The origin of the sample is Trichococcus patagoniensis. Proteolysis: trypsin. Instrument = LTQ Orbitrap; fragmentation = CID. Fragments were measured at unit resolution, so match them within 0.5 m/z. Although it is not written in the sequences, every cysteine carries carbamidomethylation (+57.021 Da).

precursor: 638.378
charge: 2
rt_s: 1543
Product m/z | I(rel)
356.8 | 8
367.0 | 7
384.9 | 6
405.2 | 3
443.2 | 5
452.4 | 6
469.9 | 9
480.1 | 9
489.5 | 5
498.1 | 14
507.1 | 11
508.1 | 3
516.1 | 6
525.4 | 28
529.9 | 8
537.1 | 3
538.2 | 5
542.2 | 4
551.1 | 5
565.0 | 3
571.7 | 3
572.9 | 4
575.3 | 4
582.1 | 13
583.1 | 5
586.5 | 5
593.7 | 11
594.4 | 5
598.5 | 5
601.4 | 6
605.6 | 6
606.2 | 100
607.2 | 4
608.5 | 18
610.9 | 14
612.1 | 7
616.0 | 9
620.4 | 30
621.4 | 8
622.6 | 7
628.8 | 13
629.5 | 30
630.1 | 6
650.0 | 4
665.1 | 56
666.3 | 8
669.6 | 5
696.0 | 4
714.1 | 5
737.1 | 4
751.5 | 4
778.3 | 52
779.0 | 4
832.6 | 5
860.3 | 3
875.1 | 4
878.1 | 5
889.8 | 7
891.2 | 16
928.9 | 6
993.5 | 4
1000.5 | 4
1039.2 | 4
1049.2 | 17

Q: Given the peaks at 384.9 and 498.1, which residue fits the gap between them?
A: The peaks are 113.2 apart, matching leucine or isoleucine (L/I) with residue mass 113.1.

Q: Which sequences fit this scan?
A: ILGTLIGTGM(+15.99)KR, confident, 99%

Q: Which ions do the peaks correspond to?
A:
b4-18: 367.0
b4: 384.9
b5-18: 480.1
b5: 498.1
y4: 507.1
y4 iso1: 508.1
y10^2+: 525.4
y11^2+: 582.1
precursor-18^2+: 629.5
y6: 665.1
y6 iso1: 666.3
y7: 778.3
y8: 891.2
y10: 1049.2